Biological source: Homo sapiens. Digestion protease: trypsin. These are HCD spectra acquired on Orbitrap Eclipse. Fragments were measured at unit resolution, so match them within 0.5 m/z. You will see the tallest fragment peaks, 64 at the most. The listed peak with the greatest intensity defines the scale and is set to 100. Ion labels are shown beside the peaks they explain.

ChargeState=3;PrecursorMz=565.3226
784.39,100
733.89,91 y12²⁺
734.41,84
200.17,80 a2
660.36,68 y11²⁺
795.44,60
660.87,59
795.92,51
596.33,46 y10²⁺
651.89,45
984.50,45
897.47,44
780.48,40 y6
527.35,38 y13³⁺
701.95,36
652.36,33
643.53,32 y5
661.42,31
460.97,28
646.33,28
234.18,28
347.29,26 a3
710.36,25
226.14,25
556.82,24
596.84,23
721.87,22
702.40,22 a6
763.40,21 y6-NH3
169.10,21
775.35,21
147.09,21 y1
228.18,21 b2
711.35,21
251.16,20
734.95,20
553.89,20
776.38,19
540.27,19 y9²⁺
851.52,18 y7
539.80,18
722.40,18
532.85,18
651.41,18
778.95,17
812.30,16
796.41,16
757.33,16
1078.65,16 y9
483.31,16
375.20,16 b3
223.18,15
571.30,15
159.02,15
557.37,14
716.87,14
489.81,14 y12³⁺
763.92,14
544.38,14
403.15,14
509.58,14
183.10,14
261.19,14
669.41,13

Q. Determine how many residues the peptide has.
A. Number of residues: 14.

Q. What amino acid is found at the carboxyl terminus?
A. Lysine (K).

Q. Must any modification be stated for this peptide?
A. Yes. Mods: oxidation on M3.

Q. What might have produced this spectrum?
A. NLM(ox)QLNLAHNILRK - high

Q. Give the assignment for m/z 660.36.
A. m/z 660.36, ion y11²⁺, the last 11 residues (QLNLAHNILRK), charge 2+.

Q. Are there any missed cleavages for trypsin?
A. Missed cleavage count: 1; located after R13.